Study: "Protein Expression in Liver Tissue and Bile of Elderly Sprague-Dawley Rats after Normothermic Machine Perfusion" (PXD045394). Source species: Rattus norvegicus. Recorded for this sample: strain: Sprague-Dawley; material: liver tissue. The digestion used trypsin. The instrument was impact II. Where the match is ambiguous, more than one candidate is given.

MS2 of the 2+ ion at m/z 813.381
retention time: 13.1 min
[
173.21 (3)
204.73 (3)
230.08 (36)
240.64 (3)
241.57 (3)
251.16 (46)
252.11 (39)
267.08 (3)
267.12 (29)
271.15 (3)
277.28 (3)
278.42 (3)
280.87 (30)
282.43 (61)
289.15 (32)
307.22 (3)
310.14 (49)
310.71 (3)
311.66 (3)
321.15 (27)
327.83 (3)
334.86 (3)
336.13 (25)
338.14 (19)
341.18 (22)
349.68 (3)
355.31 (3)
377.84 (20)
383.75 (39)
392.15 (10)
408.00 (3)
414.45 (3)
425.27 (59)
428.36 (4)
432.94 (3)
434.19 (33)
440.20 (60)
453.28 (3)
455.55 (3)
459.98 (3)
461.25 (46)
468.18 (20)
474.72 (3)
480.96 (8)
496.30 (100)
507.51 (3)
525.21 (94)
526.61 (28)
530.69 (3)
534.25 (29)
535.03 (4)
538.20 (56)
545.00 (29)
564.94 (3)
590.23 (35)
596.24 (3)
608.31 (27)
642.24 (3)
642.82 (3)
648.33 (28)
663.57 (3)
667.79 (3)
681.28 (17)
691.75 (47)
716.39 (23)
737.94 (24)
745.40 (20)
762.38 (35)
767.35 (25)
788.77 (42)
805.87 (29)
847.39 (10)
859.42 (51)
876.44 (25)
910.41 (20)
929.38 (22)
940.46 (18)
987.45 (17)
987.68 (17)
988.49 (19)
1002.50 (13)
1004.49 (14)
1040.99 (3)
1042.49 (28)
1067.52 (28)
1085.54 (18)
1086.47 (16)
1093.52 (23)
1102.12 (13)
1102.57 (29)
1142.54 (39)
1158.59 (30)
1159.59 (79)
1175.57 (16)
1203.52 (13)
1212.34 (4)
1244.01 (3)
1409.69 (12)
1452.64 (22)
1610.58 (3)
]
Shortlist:
1. DTNHGPQNHEAHLR (99%)
Theoretical neutral mass: 1624.7455 Da; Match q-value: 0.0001; Observed mass: 1624.747 Da; Residues whose order the peaks leave open: D1-T2, N8-E10, H12-R14
Annotation: 425.27: y(3)+, 468.18: b(4)+, 496.30: y(4)+, 525.21: b(5)+, 608.31: y(5)-NH3+, 648.33: y(11)++, 859.42: y(7)-NH3+, 876.44: y(7)+, 1004.49: y(8)+, 1158.59: y(10)+, 1409.69: y(12)+